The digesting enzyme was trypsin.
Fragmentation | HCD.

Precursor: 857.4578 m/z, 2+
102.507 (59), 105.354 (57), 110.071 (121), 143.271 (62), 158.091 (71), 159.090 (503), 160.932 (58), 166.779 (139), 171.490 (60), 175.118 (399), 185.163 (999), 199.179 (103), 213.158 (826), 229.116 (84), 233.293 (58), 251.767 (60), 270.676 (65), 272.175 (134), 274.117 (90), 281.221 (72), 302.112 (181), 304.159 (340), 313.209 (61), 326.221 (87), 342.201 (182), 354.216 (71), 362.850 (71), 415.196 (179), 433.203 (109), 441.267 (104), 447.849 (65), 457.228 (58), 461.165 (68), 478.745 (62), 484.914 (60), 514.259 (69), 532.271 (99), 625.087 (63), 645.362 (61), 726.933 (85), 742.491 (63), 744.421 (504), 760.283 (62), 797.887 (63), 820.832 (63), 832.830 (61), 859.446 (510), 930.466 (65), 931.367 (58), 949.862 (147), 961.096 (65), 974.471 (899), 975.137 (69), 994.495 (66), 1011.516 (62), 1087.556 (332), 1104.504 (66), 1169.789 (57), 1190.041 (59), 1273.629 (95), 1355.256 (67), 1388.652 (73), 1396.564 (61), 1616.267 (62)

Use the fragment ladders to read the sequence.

The precursor is at m/z 857.4578, its charge is 2+, and its neutral mass is 1712.901 Da.

y ladder, starting at 19.018 for water plus a proton, read from the C-terminus:
y1 175.118: +156.100 = R
y2 304.159: +129.041 = E
y3 433.203: +129.044 = E
y4 532.271: +99.068 = V
y6 744.421: +212.150 = a mass that would fit L/I + V
y7 859.446: +115.025 = D
y8 974.471: +115.025 = possibly D
y9 1087.556: +113.085 = L/I
y10 1273.629: +186.073 = W
y11 1388.652: +115.023 = D
End of the y ladder to MH+: 325.26 = a stretch of undetermined residues

Beginning at a proton (1.007), read the b ions from the N-terminus:
b2 213.158: +212.151 = a mass that would fit L/I + V
b4 441.267: +228.109 = a mass that would fit D + L/I, or E + V, or M + P

Across the two ladders, b 213.158 to the complement of y 1388.652: 113.11 = L/I

These steps get as far as {212.151}LDWL{115.025}D{212.150}VEER, leaving the gaps open. L stands for leucine or isoleucine, which have the same mass.

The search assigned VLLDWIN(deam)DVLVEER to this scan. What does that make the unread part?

212.151: VL, 212.152 by calculation
115.025: N(deam), 115.027 by calculation
212.150: VL, 212.152 by calculation
Its calculated mass is 1712.899 Da, and the precursor gives 1712.901.

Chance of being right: 99%
Fragment annotation: 185.163 is a2; 974.471 is y8; 213.158 is b2; 859.446 is y7; 744.421 is y6; 159.090 is imm(W); 175.118 is y1; 304.159 is y2; 1087.556 is y9; 342.201 is int LLD; 302.112 is int DW; 415.196 is int LDW; 433.203 is y3; 441.267 is b4; 532.271 is y4; 1273.629 is y10; 274.117 is int DW-CO; 229.116 is int LD; 1388.652 is y11; 158.091 is y1-NH3; 514.259 is y4-H2O